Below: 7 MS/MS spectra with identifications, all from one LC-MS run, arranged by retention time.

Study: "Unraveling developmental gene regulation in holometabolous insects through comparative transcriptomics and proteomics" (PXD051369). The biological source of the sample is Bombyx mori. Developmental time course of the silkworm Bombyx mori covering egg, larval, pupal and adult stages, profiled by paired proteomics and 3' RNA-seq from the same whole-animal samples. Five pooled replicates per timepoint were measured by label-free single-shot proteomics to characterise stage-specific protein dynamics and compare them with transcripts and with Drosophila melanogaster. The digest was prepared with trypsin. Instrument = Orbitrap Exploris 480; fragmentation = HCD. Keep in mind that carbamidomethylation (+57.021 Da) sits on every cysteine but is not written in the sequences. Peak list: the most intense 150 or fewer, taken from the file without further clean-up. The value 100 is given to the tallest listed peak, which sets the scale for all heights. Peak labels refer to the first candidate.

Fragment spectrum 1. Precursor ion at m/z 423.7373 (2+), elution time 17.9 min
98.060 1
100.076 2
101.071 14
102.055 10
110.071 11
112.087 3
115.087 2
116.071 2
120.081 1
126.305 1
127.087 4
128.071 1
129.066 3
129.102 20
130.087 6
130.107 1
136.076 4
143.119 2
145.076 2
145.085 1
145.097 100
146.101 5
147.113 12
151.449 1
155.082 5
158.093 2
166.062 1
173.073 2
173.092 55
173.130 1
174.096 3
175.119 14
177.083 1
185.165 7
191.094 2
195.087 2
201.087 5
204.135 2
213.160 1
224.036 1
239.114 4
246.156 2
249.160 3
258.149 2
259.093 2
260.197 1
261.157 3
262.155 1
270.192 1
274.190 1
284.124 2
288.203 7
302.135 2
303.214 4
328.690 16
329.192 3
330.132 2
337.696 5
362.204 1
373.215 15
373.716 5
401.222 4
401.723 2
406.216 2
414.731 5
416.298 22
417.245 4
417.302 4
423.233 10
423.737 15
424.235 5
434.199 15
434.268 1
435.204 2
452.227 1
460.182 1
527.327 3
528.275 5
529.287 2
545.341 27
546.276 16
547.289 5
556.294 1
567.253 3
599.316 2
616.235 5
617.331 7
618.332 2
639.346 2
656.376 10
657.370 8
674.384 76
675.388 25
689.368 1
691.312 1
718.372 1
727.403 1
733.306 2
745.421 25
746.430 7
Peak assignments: 145.097 is a2 | 674.384 is y5 | 173.092 is b2 | 545.341 is y4 | 745.421 is y6 | 675.388 is y5 iso1 | 416.298 is y3 | 129.102 is y1-18 | 328.690 is y5-18^2 | 423.737 is precursor^2 | 373.215 is y6^2 | 147.113 is y1 | 102.055 is Imm-E | 656.376 is y5-18 | 746.430 is y6 iso1 | 130.087 is y1-17 | 155.082 is b2-18 | 146.101 is a2 iso1 | 337.696 is y5^2 | 414.731 is precursor-18^2 | 528.275 is int. EELR | 373.716 is y6^2 iso1 | 201.087 is int. AE | 424.235 is precursor^2 iso1 | 303.214 is y2 | 417.302 is y3 iso1 | 329.192 is y5-18^2 iso1 | 112.087 is Imm-R-17 | 174.096 is b2 iso1 | 527.327 is y4-18 | 302.135 is b3 | 259.093 is int. EE | 284.124 is b3-18 | 330.132 is int. AEE | 270.192 is int. LR | 130.107 is y1-18 iso1
ID: TAEELRK
Confidence: 0.99
Neutral mass: 845.460 Da

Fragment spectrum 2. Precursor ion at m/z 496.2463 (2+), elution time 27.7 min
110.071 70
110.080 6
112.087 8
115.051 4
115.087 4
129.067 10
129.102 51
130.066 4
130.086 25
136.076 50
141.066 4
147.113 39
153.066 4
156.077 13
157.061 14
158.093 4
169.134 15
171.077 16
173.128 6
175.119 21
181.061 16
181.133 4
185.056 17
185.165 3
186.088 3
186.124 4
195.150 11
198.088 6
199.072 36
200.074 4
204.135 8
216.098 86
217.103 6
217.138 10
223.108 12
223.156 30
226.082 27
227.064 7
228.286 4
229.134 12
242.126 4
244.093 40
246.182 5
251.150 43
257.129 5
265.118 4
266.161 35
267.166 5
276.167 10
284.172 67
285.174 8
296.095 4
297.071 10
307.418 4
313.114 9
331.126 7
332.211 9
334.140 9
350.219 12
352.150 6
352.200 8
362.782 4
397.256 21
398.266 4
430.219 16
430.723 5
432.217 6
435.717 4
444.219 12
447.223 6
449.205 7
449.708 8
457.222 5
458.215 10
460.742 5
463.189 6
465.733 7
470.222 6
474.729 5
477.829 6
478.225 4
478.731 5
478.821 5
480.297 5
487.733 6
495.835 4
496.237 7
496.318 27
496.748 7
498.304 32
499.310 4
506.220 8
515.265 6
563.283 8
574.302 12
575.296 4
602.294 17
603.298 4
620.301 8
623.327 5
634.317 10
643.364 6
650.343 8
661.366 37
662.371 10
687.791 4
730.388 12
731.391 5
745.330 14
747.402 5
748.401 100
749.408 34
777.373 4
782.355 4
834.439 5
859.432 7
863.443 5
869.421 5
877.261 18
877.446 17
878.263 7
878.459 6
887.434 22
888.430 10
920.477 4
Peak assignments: 748.401 is y6 | 216.098 is a2 | 110.071 is Imm-H | 284.172 is y2 | 129.102 is y1-18 | 136.076 is Imm-Y | 251.150 is int. LH | 244.093 is b2 | 147.113 is y1 | 661.366 is y5 | 266.161 is y2-18 | 749.408 is y6 iso1 | 498.304 is y4 | 223.156 is int. LH-28 | 226.082 is b2-18 | 130.086 is y1-17 | 397.256 is y3 | 877.446 is y7 | 430.219 is y7-18^2 | 730.388 is y6-18 | 662.371 is y5 iso1 | 313.114 is b3-18 | 334.140 is int. SYT-18 | 285.174 is y2 iso1 | 352.200 is int. TLH | 227.064 is b2-17 | 859.432 is y7-18 | 331.126 is b3 | 487.733 is precursor-17^2 | 352.150 is int. SYT | 217.103 is a2 iso1 | 515.265 is int. YTLH | 480.297 is y4-18 | 731.391 is y6-18 iso1 | 430.723 is y7-18^2 iso1 | 267.166 is y2-18 iso1 | 265.118 is int. YT | 499.310 is y4 iso1
ID: NESYTLHK
Confidence: 0.99
Taxon: Bombyx mori
Neutral mass: 990.478 Da

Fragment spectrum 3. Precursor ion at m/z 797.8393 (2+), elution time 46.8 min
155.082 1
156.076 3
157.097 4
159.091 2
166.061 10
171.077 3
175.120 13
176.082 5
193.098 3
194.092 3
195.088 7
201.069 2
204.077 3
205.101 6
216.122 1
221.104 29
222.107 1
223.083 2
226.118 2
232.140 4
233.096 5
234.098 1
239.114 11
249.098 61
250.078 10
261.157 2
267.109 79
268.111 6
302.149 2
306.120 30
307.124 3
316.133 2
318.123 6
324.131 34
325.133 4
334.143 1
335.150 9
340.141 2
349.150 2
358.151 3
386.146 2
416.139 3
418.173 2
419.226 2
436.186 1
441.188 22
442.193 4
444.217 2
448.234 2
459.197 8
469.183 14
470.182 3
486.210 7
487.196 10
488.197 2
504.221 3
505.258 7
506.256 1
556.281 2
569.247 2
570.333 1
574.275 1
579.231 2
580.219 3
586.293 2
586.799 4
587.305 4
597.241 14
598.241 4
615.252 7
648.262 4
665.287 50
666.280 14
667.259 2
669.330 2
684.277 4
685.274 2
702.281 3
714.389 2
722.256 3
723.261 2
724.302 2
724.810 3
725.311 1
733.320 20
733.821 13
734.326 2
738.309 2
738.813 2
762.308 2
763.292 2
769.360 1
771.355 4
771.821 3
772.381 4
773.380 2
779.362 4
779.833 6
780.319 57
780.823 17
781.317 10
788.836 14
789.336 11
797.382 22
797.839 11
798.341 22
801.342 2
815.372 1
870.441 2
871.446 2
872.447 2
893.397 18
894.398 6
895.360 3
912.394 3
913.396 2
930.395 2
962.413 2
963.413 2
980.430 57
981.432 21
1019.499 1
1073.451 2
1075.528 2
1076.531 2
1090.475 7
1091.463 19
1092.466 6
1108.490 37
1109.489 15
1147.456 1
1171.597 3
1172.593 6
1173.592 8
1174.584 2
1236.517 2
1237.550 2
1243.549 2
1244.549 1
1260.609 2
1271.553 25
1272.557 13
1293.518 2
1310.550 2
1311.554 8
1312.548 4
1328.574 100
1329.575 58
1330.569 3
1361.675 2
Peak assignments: 1328.574 is y11 | 267.109 is b2 | 249.098 is b2-18 | 1329.575 is y11 iso1 | 980.430 is y8 | 780.319 is y6 | 665.287 is y5 | 1108.490 is y9 | 324.131 is b3 | 306.120 is b3-18 | 1271.553 is y10 | 981.432 is y8 iso1 | 733.320 is y12^2 | 1091.463 is y9-17 | 893.397 is y7 | 1109.489 is y9 iso1 | 597.241 is b5-18 | 469.183 is b4-18 | 788.836 is precursor-18^2 | 1272.557 is y10 iso1 | 175.120 is y1 | 733.821 is y12^2 iso1 | 239.114 is a2 | 789.336 is precursor-18^2 iso1 | 797.839 is precursor^2 | 487.196 is b4 | 781.317 is y6 iso1 | 335.150 is y2 | 1311.554 is y11-17 | 459.197 is a4 | 1090.475 is y9-18 | 615.252 is b5 | 195.088 is int. HG | 505.258 is y4 | 486.210 is int. HGYQ | 1092.466 is y9-17 iso1 | 268.111 is b2 iso1 | 318.123 is y2-17 | 894.398 is y7 iso1 | 648.262 is y5-17 | 684.277 is b6-18 | 598.241 is b5-18 iso1 | 1312.548 is y11-17 iso1 | 325.133 is b3 iso1 | 912.394 is b8-18 | 1330.569 is y11 iso2 | 702.281 is b6 | 358.151 is int. HGY | 724.810 is y12-17^2 | 307.124 is b3-18 iso1 | 962.413 is y8-18 | 763.292 is y6-17 | 762.308 is y6-18 | 349.150 is int. GYQ | 913.396 is b8-18 iso1 | 448.234 is y3 | 734.326 is y12^2 iso2 | 930.395 is b8 | 963.413 is y8-18 iso1 | 685.274 is b6-18 iso1 | 488.197 is b4 iso1 | 436.186 is int. GYQS | 815.372 is b7 | 725.311 is y12-17^2 iso1 | 1147.456 is b10
ID: EHGYQSIDCGICR
Confidence: 0.99
Taxon: Bombyx mori
Neutral mass: 1593.664 Da

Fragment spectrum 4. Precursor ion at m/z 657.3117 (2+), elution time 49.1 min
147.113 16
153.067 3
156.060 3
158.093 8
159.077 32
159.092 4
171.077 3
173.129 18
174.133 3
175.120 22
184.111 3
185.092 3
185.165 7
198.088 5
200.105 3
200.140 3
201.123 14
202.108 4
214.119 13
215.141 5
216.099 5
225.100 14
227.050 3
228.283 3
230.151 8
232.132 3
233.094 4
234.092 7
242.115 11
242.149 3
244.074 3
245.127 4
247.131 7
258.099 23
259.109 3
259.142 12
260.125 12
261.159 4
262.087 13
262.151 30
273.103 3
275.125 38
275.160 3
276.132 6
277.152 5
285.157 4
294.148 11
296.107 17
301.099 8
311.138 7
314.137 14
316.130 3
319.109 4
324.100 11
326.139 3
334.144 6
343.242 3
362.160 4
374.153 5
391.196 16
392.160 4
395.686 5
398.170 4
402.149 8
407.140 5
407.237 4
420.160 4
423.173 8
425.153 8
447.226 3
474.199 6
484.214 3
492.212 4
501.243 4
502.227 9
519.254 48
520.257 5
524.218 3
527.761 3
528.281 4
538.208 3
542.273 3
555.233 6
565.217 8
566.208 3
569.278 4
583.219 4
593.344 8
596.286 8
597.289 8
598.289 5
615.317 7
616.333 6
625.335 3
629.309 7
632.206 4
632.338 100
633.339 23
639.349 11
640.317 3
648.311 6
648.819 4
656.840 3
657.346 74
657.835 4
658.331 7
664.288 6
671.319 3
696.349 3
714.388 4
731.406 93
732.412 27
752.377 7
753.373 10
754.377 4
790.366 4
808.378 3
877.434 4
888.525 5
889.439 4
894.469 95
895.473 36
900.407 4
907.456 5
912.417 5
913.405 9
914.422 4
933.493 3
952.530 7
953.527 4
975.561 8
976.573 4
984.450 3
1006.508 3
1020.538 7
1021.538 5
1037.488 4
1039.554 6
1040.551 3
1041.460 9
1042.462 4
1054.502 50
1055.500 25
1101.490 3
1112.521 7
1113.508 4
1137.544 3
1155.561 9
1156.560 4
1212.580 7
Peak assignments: 632.338 is y5 | 894.469 is y7 | 731.406 is y6 | 1054.502 is y8 | 519.254 is y4 | 895.473 is y7 iso1 | 159.077 is b2 | 262.151 is y2 | 732.412 is y6 iso1 | 1055.500 is y8 iso1 | 633.339 is y5 iso1 | 175.120 is y1 | 296.107 is int. CY-28 | 391.196 is y3 | 262.087 is int. TC | 260.125 is b3 | 242.115 is b3-18 | 324.100 is int. CY | 1155.561 is y9 | 502.227 is y4-17 | 158.093 is y1-17 | 423.173 is int. CYV | 402.149 is b4-18 | 301.099 is int. GTC-18 | 425.153 is int. TCY | 1212.580 is y10 | 615.317 is y5-17 | 234.092 is int. TC-28 | 648.311 is precursor-18^2 | 520.257 is y4 iso1 | 407.140 is int. TCY-18 | 420.160 is b4 | 714.388 is y6-17 | 569.278 is y9-18^2 | 877.434 is y7-17 | 1156.560 is y9 iso1 | 319.109 is int. GTC | 392.160 is a4 | 501.243 is y4-18 | 583.219 is b5 | 245.127 is y2-17 | 232.132 is a3 | 242.149 is int. IQ | 524.218 is int. TCYV | 244.074 is int. TC-18 | 1137.544 is y9-18
ID: TGTCYVIQESR
Confidence: 0.99
Taxon: Bombyx mori
Neutral mass: 1312.609 Da

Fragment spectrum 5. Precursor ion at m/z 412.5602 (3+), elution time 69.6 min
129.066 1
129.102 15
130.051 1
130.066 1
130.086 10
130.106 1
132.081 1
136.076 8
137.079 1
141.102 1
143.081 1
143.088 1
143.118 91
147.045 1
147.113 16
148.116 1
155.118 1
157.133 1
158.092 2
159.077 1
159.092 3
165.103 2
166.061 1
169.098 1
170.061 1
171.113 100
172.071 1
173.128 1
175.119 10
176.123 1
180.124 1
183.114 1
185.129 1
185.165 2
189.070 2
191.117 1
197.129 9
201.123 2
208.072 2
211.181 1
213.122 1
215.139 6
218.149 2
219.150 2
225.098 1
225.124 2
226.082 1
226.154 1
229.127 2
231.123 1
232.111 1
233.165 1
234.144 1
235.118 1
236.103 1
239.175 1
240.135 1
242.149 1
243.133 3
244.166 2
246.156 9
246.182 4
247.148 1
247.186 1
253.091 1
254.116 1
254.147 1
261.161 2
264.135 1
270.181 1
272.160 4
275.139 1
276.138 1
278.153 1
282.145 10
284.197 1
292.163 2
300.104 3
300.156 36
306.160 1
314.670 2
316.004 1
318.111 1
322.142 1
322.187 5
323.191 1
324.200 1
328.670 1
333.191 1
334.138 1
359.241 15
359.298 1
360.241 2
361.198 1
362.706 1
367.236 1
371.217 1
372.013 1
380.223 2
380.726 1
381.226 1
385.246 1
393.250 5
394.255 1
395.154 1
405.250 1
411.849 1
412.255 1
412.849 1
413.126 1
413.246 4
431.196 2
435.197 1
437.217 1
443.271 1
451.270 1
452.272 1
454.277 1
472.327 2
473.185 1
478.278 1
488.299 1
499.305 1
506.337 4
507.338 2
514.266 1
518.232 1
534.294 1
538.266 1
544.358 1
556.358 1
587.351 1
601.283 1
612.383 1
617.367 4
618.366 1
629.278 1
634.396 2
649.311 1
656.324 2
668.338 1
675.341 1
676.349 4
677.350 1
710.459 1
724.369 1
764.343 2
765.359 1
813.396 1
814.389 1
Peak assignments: 359.241 is y3 | 175.119 is y1 | 246.156 is y2 | 136.076 is Imm-Y | 158.092 is y1-17 | 472.327 is y4 | 360.241 is y3 iso1 | 292.163 is b2 | 764.343 is b6 | 229.127 is y2-17 | 405.250 is b3 | 275.139 is b2-17 | 176.123 is y1 iso1 | 587.351 is y5 | 180.124 is y3^2 | 534.294 is b4 | 814.389 is y7-17 | 137.079 is Imm-Y iso1
ID: YKIEDDLLAR
Confidence: 0.90
Neutral mass: 1234.659 Da

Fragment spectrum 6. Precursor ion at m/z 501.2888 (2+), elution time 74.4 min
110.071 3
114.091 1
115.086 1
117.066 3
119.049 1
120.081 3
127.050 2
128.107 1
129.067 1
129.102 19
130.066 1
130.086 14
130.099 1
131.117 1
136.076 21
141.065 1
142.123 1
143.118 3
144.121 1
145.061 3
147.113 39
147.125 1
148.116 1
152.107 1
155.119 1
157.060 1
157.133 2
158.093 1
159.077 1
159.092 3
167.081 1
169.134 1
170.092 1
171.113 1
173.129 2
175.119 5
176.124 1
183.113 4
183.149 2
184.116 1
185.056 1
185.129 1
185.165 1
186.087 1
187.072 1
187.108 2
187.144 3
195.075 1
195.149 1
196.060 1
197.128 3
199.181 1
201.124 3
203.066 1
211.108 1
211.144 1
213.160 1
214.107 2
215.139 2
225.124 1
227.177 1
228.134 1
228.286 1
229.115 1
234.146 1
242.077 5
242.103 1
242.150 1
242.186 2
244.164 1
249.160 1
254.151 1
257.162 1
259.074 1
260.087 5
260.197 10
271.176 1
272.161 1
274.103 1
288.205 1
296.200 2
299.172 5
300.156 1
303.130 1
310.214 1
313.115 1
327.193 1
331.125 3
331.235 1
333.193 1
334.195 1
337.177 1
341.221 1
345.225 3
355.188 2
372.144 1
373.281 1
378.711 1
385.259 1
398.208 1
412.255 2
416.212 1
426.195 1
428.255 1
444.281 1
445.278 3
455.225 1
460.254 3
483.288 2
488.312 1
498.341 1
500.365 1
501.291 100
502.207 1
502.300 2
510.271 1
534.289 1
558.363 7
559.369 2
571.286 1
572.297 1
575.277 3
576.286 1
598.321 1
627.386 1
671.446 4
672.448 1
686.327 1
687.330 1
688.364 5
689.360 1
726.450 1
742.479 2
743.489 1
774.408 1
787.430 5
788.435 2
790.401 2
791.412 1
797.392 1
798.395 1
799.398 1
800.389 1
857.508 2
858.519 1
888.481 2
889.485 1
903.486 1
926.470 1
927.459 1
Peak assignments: 147.113 is y1 | 129.102 is y1-18 | 130.086 is y1-17 | 260.197 is y2 | 558.363 is y5 | 242.077 is b3-18 | 299.172 is int. LNA | 260.087 is b3 | 671.446 is y6 | 145.061 is b2 | 117.066 is a2 | 331.125 is b4 | 445.278 is y4 | 127.050 is b2-18 | 742.479 is y7 | 412.255 is int. AILN | 559.369 is y5 iso1 | 242.186 is y2-18 | 857.508 is y8 | 331.235 is y3 | 672.448 is y6 iso1 | 428.255 is y4-17 | 303.130 is a4 | 300.156 is int. DAI | 271.176 is y5-17^2 | 341.221 is int. ILN | 274.103 is int. SDA | 313.115 is b4-18 | 743.489 is y7 iso1 | 858.519 is y8 iso1 | 426.195 is b5-18 | 148.116 is y1 iso1
ID: GSDAILNAIK
Confidence: 0.90
Taxon: Bombyx mori
Neutral mass: 1000.563 Da

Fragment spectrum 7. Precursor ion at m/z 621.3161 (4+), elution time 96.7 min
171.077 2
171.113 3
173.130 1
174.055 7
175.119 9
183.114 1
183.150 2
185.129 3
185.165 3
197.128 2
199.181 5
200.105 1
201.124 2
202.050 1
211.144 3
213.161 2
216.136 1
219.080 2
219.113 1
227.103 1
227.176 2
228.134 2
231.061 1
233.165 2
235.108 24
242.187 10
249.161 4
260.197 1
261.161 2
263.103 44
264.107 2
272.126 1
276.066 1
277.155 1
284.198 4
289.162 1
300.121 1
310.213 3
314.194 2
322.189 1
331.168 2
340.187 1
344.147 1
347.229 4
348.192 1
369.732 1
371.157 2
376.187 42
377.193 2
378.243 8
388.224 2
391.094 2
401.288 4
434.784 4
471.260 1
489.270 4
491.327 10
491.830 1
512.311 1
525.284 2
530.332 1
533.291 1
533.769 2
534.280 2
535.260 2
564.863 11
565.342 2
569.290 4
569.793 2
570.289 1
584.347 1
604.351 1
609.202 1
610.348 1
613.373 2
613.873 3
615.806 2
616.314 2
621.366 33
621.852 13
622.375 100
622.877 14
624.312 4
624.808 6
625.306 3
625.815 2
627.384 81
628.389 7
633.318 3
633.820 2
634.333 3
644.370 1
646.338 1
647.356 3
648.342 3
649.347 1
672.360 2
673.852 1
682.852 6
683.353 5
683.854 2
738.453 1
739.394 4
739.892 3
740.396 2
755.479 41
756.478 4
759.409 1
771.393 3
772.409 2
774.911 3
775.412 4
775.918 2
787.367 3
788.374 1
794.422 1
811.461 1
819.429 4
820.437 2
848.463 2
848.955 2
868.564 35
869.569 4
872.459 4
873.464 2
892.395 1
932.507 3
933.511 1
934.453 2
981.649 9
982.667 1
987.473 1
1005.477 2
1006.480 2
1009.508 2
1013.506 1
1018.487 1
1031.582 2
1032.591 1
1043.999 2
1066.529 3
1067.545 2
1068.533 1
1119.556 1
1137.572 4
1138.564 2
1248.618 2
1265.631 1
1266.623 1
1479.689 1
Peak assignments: 242.187 is y2-18 | 682.852 is y13^2 | 624.808 is y12-17^2 | 683.353 is y13^2 iso1 | 624.312 is y12-18^2 | 284.198 is b3 | 739.394 is y14^2 | 347.229 is y3 | 872.459 is y8 | 1137.572 is y11 | 775.412 is y15^2 iso1 | 569.290 is y11^2 | 625.306 is y12-17^2 iso1 | 774.911 is y15^2 | 171.113 is b2 | 739.892 is y14^2 iso1 | 1066.529 is y10 | 787.367 is b7 | 634.333 is y6 | 633.318 is y12^2 | 771.393 is y7 | 633.820 is y12^2 iso1 | 683.854 is y13^2 iso2 | 533.769 is y10^2 | 740.396 is y14^2 iso2 | 569.793 is y11^2 iso1 | 775.918 is y15^2 iso2 | 1005.477 is b9 | 1248.618 is y12-17 | 873.464 is y8 iso1 | 1009.508 is y9 | 1006.480 is b9 iso1 | 1265.631 is y12 | 788.374 is b7 iso1 | 533.291 is y5 | 1119.556 is y11-18 | 260.197 is y2 | 512.311 is b5 | 673.852 is y13-18^2 | 987.473 is b9-18
ID: LGLLDDCFALVQAGHTHTADSLK
Confidence: 0.90
Taxon: Bombyx mori
Neutral mass: 2481.235 Da